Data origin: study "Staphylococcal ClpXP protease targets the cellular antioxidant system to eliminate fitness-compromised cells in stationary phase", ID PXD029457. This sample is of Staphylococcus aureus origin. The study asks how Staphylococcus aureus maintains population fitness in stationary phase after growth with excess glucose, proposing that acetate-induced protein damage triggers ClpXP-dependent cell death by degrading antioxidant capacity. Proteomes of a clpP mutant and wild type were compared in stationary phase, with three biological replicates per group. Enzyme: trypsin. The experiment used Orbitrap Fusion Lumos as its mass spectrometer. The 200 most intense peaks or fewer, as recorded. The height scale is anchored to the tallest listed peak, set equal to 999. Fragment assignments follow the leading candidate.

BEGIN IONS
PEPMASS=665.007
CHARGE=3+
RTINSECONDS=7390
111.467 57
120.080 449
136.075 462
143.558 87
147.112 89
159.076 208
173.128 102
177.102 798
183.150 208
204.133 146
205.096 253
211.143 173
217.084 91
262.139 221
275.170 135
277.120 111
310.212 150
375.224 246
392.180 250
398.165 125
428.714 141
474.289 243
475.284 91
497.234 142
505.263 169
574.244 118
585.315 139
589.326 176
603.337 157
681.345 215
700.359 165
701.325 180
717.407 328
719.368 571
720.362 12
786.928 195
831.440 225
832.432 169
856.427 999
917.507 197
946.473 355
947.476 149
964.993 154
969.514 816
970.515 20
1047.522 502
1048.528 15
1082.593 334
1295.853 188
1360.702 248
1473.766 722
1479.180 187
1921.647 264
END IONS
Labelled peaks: y6 = 719.368, y7 +H = 856.427, y7^2 = 428.714, y8 +L = 969.514, y9 +L = 1082.593, y11 +DY = 1360.702, y12 +I = 1473.766, y13^2 +V = 786.928, b2 +GF = 205.096, b12^2 = 681.345, a2 = 177.102, internal ES = 217.084, internal FE = 277.120, internal IDY = 392.180, internal IDYL = 505.263, immonium F = 120.080, immonium Y = 136.075, y8 M+1 = 970.515
Peptide: GFESVIDYLLHSQEVTR, confident
Modified residues: none | Theoretical neutral mass: 1991.9953 Da | Residues the ladder does not order: G1-F2, E3-S4, D7-Y8, Q13-R17
Likely interfering peptide: TGAPLVYELTDDLEVIDK [z=3] - y1 = 147.112, b2 = 159.076, y2 = 262.139, y3 = 375.224, y4 = 474.289, y5 = 603.337, y8 = 946.473, y9 = 1047.522